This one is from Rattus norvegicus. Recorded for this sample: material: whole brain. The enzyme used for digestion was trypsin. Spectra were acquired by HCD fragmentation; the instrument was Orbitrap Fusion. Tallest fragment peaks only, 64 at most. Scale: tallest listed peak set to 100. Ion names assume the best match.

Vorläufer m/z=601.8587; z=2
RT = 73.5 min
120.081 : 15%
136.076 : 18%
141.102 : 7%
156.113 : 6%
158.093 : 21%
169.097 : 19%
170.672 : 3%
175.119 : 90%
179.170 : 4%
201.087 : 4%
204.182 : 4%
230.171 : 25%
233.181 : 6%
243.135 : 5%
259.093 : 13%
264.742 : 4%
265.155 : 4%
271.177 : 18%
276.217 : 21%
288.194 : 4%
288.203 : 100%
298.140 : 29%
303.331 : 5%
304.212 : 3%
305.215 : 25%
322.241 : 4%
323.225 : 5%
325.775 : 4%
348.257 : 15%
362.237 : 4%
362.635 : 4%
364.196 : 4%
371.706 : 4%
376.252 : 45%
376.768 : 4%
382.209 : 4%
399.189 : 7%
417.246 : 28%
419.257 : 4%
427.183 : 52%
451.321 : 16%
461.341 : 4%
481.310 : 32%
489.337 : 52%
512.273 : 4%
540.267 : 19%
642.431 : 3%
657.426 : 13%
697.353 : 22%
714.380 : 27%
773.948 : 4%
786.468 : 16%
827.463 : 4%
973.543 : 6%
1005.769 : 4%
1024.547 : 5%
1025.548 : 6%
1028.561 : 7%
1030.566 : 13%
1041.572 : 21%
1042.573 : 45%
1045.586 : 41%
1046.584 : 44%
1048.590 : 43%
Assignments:
- y1, 175.119
- y2, 288.203
- y3, 417.246
- y6, 714.380
- y7, 827.463
- b1, 376.252
- b2, 489.337
- b4, 657.426
- b5, 786.468
- y1-NH3, 158.093
- y2-NH3, 271.177
- y6-NH3, 697.353
- a1, 348.257
- a2, 461.341
- int PA-CO, 141.102
- int PA, 169.097
- int AE, 201.087
- int EI, 243.135
- int EE, 259.093
- int PAE, 298.140
- int PAEE, 427.183
- int PAEEI, 540.267
- intact tag, 305.215
Peptide call: (+304.21)-ALPAEEIR
Est. probability: 0.98
Modifications: a TMTpro tag on the N-terminus; Elemental formula: C47[13C]7H92N12[15N]2O16; Calculated monoisotopic mass: 1201.6991 Da; Matched intensity: 57%; Bonds covered: 6 of 7; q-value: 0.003; Source protein: ATPase WRNIP1 (Wrnip1, Q8CG07); Neutral mass: 1201.703 Da